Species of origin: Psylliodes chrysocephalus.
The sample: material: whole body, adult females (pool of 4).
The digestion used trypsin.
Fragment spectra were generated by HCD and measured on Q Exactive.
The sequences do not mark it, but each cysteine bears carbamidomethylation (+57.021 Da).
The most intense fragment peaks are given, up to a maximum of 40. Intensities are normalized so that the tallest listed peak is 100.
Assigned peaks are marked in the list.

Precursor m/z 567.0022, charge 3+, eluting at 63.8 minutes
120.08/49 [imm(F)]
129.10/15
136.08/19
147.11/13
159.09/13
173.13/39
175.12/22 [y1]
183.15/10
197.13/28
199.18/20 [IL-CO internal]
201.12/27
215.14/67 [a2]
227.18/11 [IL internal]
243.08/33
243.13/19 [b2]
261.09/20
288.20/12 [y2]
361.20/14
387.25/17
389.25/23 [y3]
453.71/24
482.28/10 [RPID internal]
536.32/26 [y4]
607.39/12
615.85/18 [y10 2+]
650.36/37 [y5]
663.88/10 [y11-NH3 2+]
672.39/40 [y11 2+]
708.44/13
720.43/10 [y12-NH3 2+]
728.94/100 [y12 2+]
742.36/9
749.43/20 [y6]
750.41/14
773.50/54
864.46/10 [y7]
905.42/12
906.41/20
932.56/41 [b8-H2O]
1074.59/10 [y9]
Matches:
1) EILLRPIDVNFTIR [almost certain, 99%]
Modifications: none
Molecular formula: C78H131N21O21
Calculated mass: 1697.9828 Da
Explained intensity: 58%
Order not fixed by the main ion series: E1-I2, P6-I7